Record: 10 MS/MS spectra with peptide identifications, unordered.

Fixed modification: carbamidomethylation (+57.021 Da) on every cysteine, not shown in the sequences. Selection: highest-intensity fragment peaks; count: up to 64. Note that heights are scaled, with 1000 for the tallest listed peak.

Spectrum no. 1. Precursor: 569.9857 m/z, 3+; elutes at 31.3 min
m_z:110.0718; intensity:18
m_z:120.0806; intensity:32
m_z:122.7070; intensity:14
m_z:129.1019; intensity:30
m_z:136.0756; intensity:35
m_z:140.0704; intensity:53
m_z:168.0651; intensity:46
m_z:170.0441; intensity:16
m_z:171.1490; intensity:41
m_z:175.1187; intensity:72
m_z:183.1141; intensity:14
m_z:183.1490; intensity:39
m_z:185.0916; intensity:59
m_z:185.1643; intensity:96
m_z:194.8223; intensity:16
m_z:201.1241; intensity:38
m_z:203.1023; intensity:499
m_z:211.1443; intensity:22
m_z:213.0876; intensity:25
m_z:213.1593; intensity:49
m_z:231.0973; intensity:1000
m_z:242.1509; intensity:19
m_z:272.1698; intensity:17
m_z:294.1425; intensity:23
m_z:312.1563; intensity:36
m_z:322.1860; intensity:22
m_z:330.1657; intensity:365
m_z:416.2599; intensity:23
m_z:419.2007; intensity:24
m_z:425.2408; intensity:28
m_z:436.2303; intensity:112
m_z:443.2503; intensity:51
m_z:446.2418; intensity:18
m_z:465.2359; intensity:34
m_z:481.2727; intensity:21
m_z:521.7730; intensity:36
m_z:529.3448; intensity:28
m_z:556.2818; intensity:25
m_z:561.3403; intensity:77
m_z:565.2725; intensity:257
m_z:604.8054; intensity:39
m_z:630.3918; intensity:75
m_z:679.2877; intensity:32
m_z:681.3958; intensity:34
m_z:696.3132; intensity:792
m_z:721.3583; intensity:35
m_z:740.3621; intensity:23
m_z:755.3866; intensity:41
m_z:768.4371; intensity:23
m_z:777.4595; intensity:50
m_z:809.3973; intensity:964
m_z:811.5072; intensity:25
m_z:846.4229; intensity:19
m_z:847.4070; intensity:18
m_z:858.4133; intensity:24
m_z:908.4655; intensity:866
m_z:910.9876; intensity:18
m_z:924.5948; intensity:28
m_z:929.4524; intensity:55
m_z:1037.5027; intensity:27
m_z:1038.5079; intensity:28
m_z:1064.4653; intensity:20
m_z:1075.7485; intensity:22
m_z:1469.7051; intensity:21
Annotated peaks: 175.1187 y1, 416.2599 y3, 529.3448 y4, 630.3918 y5, 777.4595 y6, 129.1019 b2^2+, 120.0806 imm. F, 136.0756 imm. Y
Likeliest peptide: KKPLDGEYFTLQIR
Probability: 90%

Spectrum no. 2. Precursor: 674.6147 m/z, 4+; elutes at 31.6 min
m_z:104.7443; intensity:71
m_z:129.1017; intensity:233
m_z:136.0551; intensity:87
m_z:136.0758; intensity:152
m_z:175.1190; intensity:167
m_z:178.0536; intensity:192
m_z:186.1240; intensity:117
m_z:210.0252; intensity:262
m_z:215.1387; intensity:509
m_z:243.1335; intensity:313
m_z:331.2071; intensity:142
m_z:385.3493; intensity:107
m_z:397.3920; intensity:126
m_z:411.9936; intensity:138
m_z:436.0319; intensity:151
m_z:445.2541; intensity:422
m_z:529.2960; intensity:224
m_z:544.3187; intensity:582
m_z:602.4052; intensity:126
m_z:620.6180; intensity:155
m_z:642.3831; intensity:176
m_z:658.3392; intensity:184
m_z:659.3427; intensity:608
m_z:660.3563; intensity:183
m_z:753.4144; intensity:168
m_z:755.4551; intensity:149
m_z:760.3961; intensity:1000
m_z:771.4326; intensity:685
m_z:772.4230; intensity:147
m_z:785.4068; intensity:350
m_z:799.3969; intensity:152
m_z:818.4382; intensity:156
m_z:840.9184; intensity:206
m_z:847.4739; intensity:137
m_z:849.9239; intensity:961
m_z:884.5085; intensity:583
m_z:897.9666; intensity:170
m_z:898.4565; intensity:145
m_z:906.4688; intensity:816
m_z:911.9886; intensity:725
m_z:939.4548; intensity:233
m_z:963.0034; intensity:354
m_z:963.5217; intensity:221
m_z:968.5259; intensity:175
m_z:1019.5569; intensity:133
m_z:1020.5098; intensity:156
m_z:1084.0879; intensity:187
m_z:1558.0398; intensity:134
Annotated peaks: 175.1190 y1, 331.2071 y3, 445.2541 y4, 544.3187 y5, 659.3427 y6, 760.3961 y7, 785.4068 y14^2+, 849.9239 y15^2+, 906.4688 y16^2+, 963.0034 y17^2+, 1019.5569 y18^2+, 1084.0879 y19^2+, 818.4382 y22^3+, 243.1335 b2, 529.2960 b5, 658.3392 b6, 771.4326 b7, 884.5085 b8, 847.4739 b15^2+, 911.9886 b16^2+, 968.5259 b17^2+, 840.9184 y15-H2O^2+, 897.9666 y16-NH3^2+, 753.4144 b7-H2O, 215.1387 a2, 186.1240 GK internal
Likeliest peptide: LETGKEIIIEERPGQELTDVNGVR
Probability: 99%

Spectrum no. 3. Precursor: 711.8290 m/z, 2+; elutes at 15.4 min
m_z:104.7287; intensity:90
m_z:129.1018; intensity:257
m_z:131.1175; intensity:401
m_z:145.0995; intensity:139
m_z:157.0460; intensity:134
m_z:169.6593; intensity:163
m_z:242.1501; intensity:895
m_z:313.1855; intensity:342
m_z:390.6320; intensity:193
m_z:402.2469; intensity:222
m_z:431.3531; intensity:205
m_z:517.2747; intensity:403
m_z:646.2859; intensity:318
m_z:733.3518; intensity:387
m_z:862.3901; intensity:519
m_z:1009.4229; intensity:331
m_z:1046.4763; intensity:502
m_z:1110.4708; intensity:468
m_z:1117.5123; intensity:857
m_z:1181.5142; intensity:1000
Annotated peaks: 402.2469 y3, 517.2747 y4, 733.3518 y6, 862.3901 y7, 1009.4229 y8, 1110.4708 y9, 1181.5142 y10, 242.1501 b2, 313.1855 b3, 1046.4763 y9-CH4SO, 1117.5123 y10-CH4SO, 646.2859 y11-H2O^2+
Likeliest peptide: LQATM[+15.9949]ETDDNIR
Probability: 99%

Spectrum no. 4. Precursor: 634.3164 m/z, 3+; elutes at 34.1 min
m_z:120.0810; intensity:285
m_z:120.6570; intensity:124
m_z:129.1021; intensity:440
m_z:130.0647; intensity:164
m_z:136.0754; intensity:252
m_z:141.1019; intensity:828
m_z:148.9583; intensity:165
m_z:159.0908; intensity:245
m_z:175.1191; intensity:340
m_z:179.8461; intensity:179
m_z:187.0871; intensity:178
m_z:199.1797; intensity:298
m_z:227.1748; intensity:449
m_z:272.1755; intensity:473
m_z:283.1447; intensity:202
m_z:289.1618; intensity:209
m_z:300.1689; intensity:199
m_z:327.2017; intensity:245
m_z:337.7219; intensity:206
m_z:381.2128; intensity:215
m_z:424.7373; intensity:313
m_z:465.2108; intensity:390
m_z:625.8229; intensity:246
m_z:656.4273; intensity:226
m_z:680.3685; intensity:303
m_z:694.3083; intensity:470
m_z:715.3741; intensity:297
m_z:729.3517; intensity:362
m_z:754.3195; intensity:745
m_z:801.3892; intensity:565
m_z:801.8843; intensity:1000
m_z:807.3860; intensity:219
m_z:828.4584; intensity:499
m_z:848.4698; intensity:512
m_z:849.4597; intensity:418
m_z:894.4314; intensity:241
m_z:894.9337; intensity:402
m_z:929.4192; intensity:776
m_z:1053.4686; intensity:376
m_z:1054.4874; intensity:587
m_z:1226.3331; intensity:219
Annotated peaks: 381.2128 y3, 680.3685 y6, 848.4698 y8, 424.7373 y8^2+, 715.3741 y12^2+, 801.3892 y14^2+, 894.4314 y15^2+, 300.1689 b2, 1053.4686 b8, 129.1021 y1-H2O, 272.1755 a2, 120.0810 imm. F, 136.0754 imm. Y, 159.0908 imm. W, 801.8843 y14^2+ iso1, 894.9337 y15^2+ iso1
Likeliest peptide: LWGDRYFDPANGKFSK
Probability: 90%

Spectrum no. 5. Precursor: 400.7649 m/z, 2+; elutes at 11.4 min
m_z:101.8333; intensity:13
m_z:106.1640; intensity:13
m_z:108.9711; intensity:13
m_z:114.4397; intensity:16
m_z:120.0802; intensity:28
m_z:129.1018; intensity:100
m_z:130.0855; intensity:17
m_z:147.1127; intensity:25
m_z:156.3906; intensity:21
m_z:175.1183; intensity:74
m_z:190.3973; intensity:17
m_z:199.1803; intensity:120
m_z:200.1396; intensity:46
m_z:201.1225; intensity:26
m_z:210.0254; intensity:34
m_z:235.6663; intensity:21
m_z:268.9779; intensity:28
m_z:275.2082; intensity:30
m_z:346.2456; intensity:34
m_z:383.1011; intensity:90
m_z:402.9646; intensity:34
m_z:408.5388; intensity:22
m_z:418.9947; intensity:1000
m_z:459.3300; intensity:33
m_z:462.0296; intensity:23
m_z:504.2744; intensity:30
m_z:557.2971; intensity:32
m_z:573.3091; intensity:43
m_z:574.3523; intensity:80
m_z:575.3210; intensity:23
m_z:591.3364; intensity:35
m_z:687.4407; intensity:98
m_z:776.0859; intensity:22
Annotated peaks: 147.1127 y1, 275.2082 y2, 346.2456 y3, 459.3300 y4, 574.3523 y5, 687.4407 y6, 129.1018 y1-H2O, 130.0855 y1-NH3, 199.1803 a2
Likeliest peptide: LLDIAKK
Probability: 95%

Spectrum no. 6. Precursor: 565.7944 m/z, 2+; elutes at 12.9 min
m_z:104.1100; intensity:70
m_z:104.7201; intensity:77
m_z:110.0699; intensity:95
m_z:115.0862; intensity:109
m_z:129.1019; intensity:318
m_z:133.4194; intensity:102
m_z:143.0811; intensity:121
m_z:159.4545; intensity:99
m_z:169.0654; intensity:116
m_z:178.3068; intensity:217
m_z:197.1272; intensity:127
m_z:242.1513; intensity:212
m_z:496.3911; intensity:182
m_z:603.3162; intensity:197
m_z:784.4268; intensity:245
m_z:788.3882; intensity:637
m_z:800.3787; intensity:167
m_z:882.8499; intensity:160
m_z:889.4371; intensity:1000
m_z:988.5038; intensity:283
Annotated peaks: 788.3882 y7, 889.4371 y8, 988.5038 y9, 143.0811 b2, 242.1513 b3, 115.0862 a2
Likeliest peptide: AAVTGQDEAIR
Probability: 90%

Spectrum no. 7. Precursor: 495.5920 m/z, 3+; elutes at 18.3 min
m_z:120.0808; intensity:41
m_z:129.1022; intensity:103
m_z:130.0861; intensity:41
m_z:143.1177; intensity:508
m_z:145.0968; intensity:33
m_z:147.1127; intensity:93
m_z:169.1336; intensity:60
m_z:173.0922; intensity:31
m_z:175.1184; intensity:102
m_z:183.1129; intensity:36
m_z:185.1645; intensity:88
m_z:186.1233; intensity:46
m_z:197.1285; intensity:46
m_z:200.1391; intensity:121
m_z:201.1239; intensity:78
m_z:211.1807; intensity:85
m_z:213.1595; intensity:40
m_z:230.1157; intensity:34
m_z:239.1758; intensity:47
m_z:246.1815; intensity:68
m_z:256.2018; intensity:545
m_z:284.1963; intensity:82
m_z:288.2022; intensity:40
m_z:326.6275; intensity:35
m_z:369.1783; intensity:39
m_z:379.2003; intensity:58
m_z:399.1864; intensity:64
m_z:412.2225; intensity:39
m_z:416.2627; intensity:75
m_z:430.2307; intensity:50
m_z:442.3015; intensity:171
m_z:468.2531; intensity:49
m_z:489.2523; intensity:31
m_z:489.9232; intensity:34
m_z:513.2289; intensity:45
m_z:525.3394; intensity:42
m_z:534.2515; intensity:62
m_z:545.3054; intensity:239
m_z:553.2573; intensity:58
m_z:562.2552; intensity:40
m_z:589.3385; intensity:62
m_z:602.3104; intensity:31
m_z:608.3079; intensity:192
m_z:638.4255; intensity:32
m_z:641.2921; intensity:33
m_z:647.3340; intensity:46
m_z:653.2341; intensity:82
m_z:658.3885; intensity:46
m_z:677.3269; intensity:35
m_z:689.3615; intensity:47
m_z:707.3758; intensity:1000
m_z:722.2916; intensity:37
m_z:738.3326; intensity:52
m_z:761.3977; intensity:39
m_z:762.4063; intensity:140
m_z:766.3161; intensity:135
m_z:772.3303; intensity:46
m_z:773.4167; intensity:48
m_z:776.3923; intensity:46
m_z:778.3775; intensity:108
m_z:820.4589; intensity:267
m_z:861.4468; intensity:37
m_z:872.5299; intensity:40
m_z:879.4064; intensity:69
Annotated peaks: 147.1127 y1, 246.1815 y2, 442.3015 y4, 589.3385 y5, 872.5299 y8, 129.1022 y1-H2O, 130.0861 y1-NH3, 525.3394 y5-CH4SO, 638.4255 y6-CH4SO, 653.2341 b6-NH3, 326.6275 b6-H2O^2+, 766.3161 b7-NH3, 879.4064 b8-NH3, 513.2289 b9-H2O^2+, 562.2552 b10-NH3^2+
Likeliest peptide: QAM[+15.9949]HEGLLM[+15.9949]PVVK
Probability: 90%

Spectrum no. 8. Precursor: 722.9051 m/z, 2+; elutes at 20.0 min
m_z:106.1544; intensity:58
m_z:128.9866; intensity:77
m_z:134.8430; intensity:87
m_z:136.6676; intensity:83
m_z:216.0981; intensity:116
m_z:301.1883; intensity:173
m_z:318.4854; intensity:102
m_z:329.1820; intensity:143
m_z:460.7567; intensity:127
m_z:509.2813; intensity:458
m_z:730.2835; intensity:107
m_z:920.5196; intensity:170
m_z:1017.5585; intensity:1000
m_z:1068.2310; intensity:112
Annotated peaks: 460.7567 y8^2+, 1017.5585 y9, 509.2813 y9^2+, 216.0981 b3, 329.1820 b4, 301.1883 a4
Likeliest peptide: TGGIVPPAAQQLHR
Probability: 90%

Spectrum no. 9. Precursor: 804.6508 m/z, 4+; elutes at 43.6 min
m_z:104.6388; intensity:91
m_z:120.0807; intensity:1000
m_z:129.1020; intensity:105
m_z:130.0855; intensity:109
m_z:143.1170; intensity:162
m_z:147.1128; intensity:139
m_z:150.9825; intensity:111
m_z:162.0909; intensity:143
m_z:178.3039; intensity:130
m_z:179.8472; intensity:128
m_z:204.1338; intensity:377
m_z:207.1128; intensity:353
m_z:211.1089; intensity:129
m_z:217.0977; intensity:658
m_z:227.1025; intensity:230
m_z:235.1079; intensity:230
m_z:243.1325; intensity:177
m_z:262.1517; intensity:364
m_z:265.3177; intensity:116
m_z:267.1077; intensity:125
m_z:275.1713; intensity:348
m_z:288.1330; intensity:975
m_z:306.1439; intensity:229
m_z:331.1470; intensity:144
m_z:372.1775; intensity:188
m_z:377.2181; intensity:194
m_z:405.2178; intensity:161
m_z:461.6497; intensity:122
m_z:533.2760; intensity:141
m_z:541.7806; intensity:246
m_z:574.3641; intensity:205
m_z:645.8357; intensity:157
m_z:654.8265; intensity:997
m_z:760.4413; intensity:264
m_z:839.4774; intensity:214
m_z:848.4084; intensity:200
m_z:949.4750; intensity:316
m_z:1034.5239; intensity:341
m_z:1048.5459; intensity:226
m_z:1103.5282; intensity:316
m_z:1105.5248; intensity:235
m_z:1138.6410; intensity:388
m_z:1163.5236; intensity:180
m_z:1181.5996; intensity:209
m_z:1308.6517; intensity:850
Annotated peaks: 147.1128 y1, 204.1338 y2, 275.1713 y3, 574.3641 y6, 839.4774 y8, 541.7806 y10^2+, 1308.6517 y12, 654.8265 y12^2+, 235.1079 b2, 306.1439 b3, 405.2178 b4, 533.2760 b5, 129.1020 y1-H2O, 130.0855 y1-NH3, 645.8357 y12-H2O^2+, 217.0977 b2-H2O, 288.1330 b3-H2O, 207.1128 a2, 377.2181 a4, 227.1025 PE internal, 243.1325 LE internal, 267.1077 EH internal, 120.0807 imm. F
Likeliest peptide: FSAVQVLEHPWVNDDGLPENEHQLSVAGK
Probability: 90%

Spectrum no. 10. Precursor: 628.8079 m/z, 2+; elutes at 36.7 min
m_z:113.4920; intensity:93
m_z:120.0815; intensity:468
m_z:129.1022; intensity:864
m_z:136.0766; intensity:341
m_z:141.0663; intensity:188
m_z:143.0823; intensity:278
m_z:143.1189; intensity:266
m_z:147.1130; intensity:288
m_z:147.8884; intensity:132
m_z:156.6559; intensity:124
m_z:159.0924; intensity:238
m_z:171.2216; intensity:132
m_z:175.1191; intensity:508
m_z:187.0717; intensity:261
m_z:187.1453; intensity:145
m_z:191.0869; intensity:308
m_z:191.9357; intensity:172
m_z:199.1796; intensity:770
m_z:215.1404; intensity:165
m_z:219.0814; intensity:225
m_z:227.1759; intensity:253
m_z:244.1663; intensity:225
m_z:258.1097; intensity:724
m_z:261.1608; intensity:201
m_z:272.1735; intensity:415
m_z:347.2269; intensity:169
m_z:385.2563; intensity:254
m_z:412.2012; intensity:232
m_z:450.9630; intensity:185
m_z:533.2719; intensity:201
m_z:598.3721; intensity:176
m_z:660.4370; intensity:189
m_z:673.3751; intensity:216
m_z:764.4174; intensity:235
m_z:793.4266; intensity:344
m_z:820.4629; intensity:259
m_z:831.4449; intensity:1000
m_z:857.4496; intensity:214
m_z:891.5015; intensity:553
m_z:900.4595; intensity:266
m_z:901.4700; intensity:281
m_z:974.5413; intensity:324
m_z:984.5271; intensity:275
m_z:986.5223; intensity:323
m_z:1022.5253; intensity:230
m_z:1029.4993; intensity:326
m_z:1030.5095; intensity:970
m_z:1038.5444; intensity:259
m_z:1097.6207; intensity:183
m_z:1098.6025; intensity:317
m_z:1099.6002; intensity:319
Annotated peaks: 147.1130 y1, 347.2269 y3, 660.4370 y6, 820.4629 y7, 891.5015 y8, 1038.5444 y9, 219.0814 b2, 129.1022 y1-H2O, 974.5413 y9-CH4SO, 191.0869 a2
Likeliest peptide: SMM[+15.9949]ACLLSSLK
Probability: 90%

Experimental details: The biological source of the sample is Homo sapiens. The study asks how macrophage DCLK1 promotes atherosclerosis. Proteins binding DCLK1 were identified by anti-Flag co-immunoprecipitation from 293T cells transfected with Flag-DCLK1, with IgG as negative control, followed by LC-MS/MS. The digestion used trypsin. For these measurements the instrument was Q Exactive Plus and fragmentation was done by HCD.